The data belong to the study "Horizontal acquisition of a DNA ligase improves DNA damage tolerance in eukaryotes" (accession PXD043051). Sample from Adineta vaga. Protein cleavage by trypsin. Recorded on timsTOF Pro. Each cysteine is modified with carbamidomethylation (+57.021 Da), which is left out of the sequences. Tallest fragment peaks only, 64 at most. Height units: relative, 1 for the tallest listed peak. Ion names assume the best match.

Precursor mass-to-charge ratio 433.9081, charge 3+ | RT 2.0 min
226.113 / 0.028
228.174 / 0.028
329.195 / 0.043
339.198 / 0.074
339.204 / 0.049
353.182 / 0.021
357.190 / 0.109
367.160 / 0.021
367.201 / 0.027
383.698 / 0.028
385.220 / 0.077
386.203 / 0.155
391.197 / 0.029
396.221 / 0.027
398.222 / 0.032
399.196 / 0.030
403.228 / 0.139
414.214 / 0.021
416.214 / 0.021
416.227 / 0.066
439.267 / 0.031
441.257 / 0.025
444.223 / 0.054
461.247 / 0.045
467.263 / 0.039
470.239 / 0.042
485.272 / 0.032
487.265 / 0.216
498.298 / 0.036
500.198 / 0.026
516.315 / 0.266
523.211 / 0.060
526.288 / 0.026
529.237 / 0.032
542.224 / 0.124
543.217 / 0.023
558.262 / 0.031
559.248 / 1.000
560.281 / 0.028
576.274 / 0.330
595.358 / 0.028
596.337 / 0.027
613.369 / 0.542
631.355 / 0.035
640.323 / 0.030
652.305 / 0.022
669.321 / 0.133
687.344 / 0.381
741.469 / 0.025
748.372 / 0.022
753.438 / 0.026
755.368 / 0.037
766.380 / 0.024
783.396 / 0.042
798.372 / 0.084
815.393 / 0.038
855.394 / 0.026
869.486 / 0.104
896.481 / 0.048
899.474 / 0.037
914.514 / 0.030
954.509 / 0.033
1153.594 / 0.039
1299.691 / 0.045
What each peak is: 329.195 = a3, 339.204 = internal PLQ, 357.190 = b3, 383.698 = b7-H2O++, 385.220 = y4-H2O, 386.203 = y4-NH3, 403.228 = y4, 416.227 = a4, 444.223 = b4, 467.263 = internal PLQGA, 516.315 = y5, 542.224 = b5-NH3, 559.248 = b5, 596.337 = y6-NH3, 613.369 = y6, 687.344 = b6, 741.469 = y7, 766.380 = b7-H2O, 1153.594 = b11
Best hit: RAESDKPLQGAK
Chance of being right: 0.99
Mods: none
Elemental formula: C54H94N18O19
Calculated monoisotopic mass: 1298.6943 Da
Precursor mass error: +6.3 ppm
Observed mass: 1298.702 Da
Residues whose order the peaks leave open: R1-E3, Q9-A11